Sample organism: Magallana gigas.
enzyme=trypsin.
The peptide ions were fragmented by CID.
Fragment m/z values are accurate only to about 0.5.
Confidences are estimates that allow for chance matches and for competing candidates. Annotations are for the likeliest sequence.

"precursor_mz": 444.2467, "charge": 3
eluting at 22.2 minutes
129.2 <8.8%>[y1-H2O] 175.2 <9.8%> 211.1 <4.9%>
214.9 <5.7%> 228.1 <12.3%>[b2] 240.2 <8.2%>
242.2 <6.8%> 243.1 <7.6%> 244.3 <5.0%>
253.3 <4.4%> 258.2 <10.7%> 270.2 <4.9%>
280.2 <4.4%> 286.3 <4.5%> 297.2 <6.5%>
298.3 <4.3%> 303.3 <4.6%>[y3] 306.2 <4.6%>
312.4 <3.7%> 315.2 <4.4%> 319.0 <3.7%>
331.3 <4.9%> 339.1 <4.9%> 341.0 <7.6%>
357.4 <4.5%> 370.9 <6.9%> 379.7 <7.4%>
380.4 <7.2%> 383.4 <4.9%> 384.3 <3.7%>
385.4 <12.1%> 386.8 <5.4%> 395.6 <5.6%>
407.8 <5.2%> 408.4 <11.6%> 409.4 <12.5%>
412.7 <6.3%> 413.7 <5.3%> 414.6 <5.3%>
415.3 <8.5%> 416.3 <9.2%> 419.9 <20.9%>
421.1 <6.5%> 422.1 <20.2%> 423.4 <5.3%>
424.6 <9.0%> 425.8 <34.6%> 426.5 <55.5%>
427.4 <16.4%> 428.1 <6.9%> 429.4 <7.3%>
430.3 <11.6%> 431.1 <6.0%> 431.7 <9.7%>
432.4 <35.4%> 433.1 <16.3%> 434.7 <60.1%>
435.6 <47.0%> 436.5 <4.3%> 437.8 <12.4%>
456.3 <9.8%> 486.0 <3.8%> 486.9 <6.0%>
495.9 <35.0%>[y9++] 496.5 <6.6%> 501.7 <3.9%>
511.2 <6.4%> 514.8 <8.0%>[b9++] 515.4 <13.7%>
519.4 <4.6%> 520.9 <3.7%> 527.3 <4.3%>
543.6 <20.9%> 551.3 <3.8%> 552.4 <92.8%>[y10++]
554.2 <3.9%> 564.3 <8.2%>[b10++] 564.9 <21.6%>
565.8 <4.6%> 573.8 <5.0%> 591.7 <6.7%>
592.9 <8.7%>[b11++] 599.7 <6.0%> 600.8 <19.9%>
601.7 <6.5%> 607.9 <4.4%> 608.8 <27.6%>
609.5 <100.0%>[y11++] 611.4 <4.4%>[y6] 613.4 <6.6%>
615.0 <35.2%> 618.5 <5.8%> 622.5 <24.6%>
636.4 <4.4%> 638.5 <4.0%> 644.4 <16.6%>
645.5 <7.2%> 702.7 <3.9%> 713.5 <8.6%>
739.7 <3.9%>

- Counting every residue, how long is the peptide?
  Its length is 12 residues.

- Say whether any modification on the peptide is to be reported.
  No, none.

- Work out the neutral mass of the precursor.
  Subtract 1.00728 from the m/z and multiply the result by 3: 1329.718 Da.

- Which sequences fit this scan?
  INLLHEGNHVGK (very high, 99%)